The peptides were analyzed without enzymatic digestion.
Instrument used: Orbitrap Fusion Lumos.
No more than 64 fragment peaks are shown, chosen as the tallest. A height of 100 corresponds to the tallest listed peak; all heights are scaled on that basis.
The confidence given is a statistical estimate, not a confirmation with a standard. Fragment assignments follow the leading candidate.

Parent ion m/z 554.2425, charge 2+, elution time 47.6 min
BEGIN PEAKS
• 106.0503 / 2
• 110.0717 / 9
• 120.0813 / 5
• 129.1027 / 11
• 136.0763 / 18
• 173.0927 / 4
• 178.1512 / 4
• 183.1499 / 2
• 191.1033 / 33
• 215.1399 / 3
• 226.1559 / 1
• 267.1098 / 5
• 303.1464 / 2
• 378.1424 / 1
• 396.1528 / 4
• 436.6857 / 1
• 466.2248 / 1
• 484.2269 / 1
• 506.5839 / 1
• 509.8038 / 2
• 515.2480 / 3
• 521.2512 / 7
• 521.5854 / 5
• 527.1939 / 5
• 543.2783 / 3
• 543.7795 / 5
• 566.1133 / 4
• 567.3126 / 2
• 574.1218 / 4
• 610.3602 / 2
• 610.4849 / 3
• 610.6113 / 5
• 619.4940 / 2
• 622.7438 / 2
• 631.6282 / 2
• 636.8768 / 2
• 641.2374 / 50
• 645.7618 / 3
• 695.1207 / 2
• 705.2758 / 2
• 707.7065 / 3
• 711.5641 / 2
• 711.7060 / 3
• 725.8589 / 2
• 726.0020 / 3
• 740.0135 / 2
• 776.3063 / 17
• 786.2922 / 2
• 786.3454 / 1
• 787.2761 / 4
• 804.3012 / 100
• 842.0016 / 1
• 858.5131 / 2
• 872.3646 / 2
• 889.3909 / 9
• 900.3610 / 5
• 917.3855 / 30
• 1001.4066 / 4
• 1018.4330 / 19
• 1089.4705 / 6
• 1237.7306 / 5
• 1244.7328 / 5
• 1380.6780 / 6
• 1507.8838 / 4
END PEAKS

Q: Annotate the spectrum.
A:
110.0717  imm. H
136.0763  imm. Y
173.0927  y2-H2O
191.1033  y2
215.1399  int(IT)
267.1098  b2
378.1424  b3-H2O
396.1528  b3
527.1939  b4
641.2374  b5
776.3063  a6
786.2922  b6-H2O
787.2761  b6-NH3
804.3012  b6
889.3909  a7
900.3610  b7-NH3
917.3855  b7
1001.4066  b8-NH3
1018.4330  b8

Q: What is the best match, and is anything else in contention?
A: HEEMNYITA
Estimated probability: 0.99

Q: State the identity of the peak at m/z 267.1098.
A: m/z 267.1098 is b2: the first 2 residues (HE), charge 1+.